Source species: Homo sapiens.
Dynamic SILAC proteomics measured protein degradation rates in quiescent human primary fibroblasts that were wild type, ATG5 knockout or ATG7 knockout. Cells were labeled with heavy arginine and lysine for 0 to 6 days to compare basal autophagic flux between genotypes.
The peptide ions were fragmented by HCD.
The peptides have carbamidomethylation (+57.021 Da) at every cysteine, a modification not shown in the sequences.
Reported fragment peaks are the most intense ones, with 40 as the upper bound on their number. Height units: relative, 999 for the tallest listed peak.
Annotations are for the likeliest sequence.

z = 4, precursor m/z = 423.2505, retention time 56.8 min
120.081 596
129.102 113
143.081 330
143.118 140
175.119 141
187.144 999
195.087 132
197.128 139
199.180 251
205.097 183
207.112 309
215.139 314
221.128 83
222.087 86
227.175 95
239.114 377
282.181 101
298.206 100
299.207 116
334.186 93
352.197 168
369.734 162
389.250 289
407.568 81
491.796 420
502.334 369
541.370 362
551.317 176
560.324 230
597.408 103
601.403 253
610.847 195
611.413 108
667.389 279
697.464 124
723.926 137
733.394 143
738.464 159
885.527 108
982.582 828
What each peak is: 175.12 = y1 +R, 389.25 = y3 +TL, 502.33 = y4 +I, 601.40 = y5 +V, 738.46 = y6 +H, 369.73 = y6++, 885.53 = y7 +F, 982.58 = y8 +P, 491.80 = y8++, 560.32 = y9++ +H, 610.85 = y10++ +T, 407.57 = y10+++, 667.39 = y11++ +I, 723.93 = y12++ +L, 143.08 = b2 +AA, 551.32 = y9-H2O++, 187.14 = internal TL-CO, 197.13 = internal TL-H2O, 199.18 = internal LI-CO, 215.14 = internal TL, 227.18 = internal LI, 239.11 = internal TH, 334.19 = internal ITH-H2O, 352.20 = internal ITH, 120.08 = imm. F
Matches:
1) AATLITHPFHVITLR, probability 99%
Molecular formula: C79H128N22O19; Theoretical neutral mass: 1688.9726 Da; Precursor mass error: +0.2 ppm; Backbone bonds with an ion: 12 of 14; From protein: Mitochondrial carrier homolog 2 (MTCH2, Q9Y6C9); Order not fixed by the main ion series: T13-L14